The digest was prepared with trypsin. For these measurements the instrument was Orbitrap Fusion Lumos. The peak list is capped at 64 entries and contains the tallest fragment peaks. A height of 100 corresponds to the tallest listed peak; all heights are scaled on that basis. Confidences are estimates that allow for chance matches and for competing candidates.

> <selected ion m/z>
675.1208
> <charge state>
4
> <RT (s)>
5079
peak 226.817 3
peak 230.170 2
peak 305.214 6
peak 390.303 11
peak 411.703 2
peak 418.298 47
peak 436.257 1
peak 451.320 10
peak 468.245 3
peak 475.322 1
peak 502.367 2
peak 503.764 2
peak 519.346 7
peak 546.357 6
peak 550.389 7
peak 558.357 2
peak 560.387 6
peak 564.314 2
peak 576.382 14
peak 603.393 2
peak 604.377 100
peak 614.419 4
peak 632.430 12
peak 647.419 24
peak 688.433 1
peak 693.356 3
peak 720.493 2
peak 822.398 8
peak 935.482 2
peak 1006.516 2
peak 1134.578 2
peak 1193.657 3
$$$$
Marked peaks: 451.320 is y1 +K(tmtpro); 550.389 is y2 +V; 720.493 is y4 +GL; 436.257 is b1 +(tmtpro)-M; 564.314 is b2 +Q; 693.356 is b3 +E; 822.398 is b4 +E; 935.482 is b5 +I; 1006.516 is b6 +A; 1134.578 is b7 +Q; 305.214 is tag ion
Best hit: (tmtpro)-MQEEIAQLEVTGESGAGLVK(tmtpro) [90%]
Modified residues: a TMTpro tag on the N-terminus and a TMTpro tag on K20
Calculated monoisotopic mass: 2696.4552 Da
Precursor error: -0.4 ppm
Intensity explained: 15%
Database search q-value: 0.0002
Order not fixed by the main ion series: L8-A16, G17-L18